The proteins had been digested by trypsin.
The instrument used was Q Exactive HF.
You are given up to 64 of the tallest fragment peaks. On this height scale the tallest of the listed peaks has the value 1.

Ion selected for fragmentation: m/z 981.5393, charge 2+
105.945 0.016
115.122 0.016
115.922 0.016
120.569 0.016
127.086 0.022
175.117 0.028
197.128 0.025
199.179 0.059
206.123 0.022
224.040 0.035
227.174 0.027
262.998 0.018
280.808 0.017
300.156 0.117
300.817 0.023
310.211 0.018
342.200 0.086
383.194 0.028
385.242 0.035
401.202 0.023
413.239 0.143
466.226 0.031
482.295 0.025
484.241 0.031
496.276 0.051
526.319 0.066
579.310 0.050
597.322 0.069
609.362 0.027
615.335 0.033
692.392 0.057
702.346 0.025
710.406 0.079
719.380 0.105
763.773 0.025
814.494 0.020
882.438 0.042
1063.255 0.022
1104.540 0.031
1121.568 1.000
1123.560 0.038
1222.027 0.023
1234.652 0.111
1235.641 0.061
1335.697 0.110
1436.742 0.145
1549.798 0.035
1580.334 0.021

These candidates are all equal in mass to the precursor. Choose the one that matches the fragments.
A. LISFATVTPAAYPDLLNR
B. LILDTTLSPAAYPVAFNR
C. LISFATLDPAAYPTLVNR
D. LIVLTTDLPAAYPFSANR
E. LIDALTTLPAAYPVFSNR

E

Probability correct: 0.99
Fragment annotation: 175.117 y1 | 197.128 internal PV | 199.179 a2 | 227.174 b2 | 300.156 internal IDA | 342.200 b3 | 385.242 a4 | 401.202 internal DALT | 413.239 b4 | 526.319 b5 | 609.362 b6-H2O | 702.346 y6-NH3 | 710.406 b7-H2O | 719.380 y6 | 882.438 y7 | 1104.540 y10-NH3 | 1121.568 y10 | 1234.652 y11 | 1335.697 y12 | 1436.742 y13